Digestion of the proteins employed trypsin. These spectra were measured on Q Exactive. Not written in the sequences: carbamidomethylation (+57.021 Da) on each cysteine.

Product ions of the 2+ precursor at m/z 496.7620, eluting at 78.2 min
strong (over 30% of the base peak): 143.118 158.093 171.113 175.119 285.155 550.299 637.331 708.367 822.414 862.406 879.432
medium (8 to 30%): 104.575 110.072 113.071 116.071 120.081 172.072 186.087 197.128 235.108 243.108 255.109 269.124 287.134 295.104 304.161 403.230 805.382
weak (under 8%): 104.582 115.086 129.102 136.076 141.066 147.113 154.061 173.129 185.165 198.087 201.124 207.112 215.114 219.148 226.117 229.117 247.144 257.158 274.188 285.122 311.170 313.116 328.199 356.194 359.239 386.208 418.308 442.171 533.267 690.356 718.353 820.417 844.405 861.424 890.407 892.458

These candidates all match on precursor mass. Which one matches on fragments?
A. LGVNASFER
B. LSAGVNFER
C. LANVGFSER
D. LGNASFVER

The answer is D.

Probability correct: 0.99
Labelled peaks: 120.081 -> imm(F), 143.118 -> a2, 158.093 -> y1-NH3, 171.113 -> b2, 172.072 -> GN internal, 175.119 -> y1, 186.087 -> NA internal, 201.124 -> VE-CO internal, 207.112 -> SF-CO internal, 219.148 -> FV-CO internal, 229.117 -> VE internal, 235.108 -> SF internal, 243.108 -> GNA internal, 247.144 -> FV internal, 257.158 -> a3, 285.155 -> b3, 287.134 -> y2-NH3, 304.161 -> y2, 328.199 -> a4, 356.194 -> b4, 403.230 -> y3, 533.267 -> y4-NH3, 550.299 -> y4, 637.331 -> y5, 690.356 -> y6-H2O, 708.367 -> y6, 805.382 -> y7-NH3, 822.414 -> y7, 861.424 -> y8-H2O, 862.406 -> y8-NH3, 879.432 -> y8